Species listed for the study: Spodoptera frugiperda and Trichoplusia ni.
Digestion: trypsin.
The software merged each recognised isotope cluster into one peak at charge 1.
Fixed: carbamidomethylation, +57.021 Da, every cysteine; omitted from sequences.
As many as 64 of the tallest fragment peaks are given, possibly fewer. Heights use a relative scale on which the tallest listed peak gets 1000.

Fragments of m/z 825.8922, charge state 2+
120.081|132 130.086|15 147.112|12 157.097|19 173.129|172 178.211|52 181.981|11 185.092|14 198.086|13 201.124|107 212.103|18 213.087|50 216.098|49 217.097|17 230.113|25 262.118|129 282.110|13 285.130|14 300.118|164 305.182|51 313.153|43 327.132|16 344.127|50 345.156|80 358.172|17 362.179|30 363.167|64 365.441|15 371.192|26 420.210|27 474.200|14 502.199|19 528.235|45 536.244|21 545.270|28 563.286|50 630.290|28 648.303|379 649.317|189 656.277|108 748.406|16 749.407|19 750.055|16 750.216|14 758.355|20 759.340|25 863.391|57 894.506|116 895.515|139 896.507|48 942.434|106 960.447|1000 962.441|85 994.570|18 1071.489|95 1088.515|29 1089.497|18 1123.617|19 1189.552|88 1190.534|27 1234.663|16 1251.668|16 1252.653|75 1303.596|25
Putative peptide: SIFNTQPSQPMDSAK, firm
Chemical formula: C70H111N19O25S; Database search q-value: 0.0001; Protein: Nucleoporin NUP42 (LOC113503862, A0A7E5WM20); Taxon: Trichoplusia ni; Measured neutral mass: 1649.770 Da; Order not shown by the fragments: S1-I2, S8-Q9, P10-M11, S13-A14
Ion assignments: y9 = 960.447; y6 = 648.303; a2 = 173.129; immonium F = 120.081; internal FN = 262.118; b2 = 201.124; y9-H2O = 942.434; y11 = 1189.552; internal FNT-H2O = 345.156; internal FNT = 363.167; y8 = 863.391; y3 = 305.182; internal PMD = 344.127; b5 = 563.286; internal NT = 216.098; internal QPS = 313.153; y10 = 1088.515; b5-H2O = 545.270; y6-H2O = 630.290; y4 = 420.210; y7-NH3 = 759.340; y12 = 1303.596; internal TQ = 230.113; y10-NH3²⁺ = 536.244; y7-H2O = 758.355; internal PS-CO = 157.097; internal PMDSA = 502.199; internal TQ-H2O = 212.103; y1-NH3 = 130.086; internal PS = 185.092; internal NT-H2O = 198.086; y1 = 147.112